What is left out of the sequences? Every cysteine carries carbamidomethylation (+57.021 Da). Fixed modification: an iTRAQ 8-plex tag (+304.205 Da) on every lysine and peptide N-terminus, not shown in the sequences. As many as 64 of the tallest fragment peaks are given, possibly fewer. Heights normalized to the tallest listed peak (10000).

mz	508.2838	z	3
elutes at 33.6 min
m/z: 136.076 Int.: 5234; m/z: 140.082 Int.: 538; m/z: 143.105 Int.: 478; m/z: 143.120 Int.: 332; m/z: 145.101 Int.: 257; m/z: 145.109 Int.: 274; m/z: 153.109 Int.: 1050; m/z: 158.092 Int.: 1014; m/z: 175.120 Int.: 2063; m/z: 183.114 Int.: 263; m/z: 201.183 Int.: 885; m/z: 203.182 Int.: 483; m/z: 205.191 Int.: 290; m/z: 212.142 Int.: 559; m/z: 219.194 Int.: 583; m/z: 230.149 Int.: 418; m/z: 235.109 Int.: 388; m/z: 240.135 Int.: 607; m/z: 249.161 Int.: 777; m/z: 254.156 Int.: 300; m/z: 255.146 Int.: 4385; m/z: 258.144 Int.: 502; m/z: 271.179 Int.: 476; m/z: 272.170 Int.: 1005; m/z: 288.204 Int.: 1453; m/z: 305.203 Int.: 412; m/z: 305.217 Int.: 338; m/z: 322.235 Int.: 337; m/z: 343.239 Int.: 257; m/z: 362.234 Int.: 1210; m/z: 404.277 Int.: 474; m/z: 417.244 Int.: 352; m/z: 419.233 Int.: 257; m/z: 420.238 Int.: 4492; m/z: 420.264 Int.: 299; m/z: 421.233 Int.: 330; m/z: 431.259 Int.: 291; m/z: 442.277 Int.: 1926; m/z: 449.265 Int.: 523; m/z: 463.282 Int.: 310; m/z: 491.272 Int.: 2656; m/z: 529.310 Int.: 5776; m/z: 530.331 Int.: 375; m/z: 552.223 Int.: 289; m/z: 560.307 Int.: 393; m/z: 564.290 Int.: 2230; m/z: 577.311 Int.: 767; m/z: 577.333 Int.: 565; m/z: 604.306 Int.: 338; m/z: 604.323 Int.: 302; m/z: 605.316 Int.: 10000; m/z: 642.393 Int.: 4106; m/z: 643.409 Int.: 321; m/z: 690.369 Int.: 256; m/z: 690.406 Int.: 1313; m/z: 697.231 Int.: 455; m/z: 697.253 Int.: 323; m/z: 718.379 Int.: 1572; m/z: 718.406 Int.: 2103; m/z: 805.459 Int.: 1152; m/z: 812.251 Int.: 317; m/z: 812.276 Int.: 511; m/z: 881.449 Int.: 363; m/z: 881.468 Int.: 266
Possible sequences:
1. DANLYISGLPR (prob. 99%)
Chemical formula: C61[13C]7H111N18[15N]O20; Theoretical neutral mass: 1521.8458 Da; Mass error: -10.6 ppm; Bonds covered: 9 of 10; Source protein: ELAV-like protein (ELAVL1, A0ABI8AG74); Residues: 105-115; Taxon: Felis catus
Ion assignments: 136.076 immonium Y | 158.092 y1-NH3+ | 175.120 y1+ | 240.135 int(ISG-H2O) | 255.146 y2-NH3+ | 258.144 int(ISG) | 272.170 y2+ | 420.238 b1+ | 442.277 y4+ | 463.282 a2+ | 491.272 b2+ | 529.310 y5+ | 577.333 a3+ | 605.316 b3+ | 642.393 y6+ | 690.406 a4+ | 718.406 b4+ | 805.459 y7+ | 881.468 b5+

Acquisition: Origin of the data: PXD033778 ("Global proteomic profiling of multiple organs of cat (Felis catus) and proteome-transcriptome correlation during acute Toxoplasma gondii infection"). The origin of the sample is Felis catus. Experimental condition: time: 7 days post-infection. Proteolytic enzyme: trypsin. Analysis was carried out on TripleTOF 5600.